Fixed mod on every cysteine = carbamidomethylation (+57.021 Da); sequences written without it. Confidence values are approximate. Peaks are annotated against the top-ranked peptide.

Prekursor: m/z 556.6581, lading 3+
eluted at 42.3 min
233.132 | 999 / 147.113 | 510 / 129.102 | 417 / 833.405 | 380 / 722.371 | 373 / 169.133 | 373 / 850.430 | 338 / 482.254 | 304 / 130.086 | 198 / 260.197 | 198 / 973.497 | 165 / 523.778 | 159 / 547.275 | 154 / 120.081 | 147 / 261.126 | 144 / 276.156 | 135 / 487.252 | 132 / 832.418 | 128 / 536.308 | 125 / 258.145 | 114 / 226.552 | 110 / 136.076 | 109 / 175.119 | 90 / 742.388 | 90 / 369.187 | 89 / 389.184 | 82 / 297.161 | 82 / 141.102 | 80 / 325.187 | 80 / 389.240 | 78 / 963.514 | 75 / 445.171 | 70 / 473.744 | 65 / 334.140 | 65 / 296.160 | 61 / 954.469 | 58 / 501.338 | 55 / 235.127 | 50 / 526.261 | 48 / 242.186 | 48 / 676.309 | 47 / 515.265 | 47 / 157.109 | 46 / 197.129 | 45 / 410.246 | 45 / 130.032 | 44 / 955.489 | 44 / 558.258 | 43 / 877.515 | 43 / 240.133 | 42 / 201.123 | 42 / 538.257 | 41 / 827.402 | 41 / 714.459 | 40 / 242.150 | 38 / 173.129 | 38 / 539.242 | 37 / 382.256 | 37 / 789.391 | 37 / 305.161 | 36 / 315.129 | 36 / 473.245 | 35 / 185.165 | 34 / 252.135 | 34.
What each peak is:
* 129.10 = y1-H2O
* 130.09 = y1-NH3
* 136.08 = imm Y
* 147.11 = y1
* 242.19 = y2-H2O
* 260.20 = y2
* 501.34 = y5
* 877.52 = y8
Peptide: LNGKHQLYNVGLALK 0.90
Modified residues: none
Theoretical neutral mass: 1666.9519 Da
Error: +0.4 ppm
Bonds covered: 4 of 14
Residues the ladder does not order: L1-L7, Y8-V10, G11-A13
Further peaks fit a co-eluting peptide: M(+15.99)IQGEFLEK/2 at m/z 555.78, with b2 261.13, y2 276.16, b3 389.18, y3 389.24, y4 536.31, y6 722.37, y7 850.43, y8 963.51

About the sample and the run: The material is from Fervidobacterium pennivorans DSM 9078. Sample details: strain: DSM 9078; genome: CP003260. Protein cleavage by trypsin. The peptides were measured on Orbitrap Exploris 480.